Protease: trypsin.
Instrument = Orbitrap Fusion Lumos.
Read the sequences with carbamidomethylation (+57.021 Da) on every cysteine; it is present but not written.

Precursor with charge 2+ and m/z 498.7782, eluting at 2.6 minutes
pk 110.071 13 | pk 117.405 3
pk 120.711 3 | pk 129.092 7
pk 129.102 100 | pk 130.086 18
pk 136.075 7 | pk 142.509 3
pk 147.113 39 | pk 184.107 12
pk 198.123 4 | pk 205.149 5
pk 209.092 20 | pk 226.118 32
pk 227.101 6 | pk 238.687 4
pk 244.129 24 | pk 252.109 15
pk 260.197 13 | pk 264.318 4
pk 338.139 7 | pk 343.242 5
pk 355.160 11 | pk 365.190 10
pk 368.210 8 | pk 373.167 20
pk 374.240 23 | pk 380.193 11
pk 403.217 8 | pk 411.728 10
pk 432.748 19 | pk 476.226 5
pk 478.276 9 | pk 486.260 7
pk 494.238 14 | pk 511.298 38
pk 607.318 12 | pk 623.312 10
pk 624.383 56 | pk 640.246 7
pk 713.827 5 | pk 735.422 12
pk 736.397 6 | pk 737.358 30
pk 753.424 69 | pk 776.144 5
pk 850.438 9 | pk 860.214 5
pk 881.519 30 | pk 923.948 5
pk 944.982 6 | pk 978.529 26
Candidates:
1. DKELHNIK [0.99]
Mods: none
Formula: C43H73N13O14
Theoretical neutral mass: 995.5400 Da
Precursor error: +1.9 ppm
Matched intensity: 78%
Order not fixed by the main ion series: none
Peak identities: 110.071 [H immonium]; 129.102 [y1-H2O]; 130.086 [y1-NH3]; 147.113 [y1]; 226.118 [b2-H2O]; 227.101 [b2-NH3]; 244.129 [b2]; 252.109 [internal-HN]; 260.197 [y2]; 355.160 [b3-H2O]; 365.190 [internal-LHN]; 368.210 [y6-H2O(2+)]; 373.167 [b3]; 374.240 [y3]; 380.193 [internal-ELH]; 432.748 [y7-NH3(2+)]; 478.276 [internal-LHNI]; 486.260 [b4]; 494.238 [internal-ELHN]; 511.298 [y4]; 623.312 [b5]; 624.383 [y5]; 735.422 [y6-H2O]; 736.397 [y6-NH3]; 737.358 [b6]; 753.424 [y6]; 850.438 [b7]; 881.519 [y7]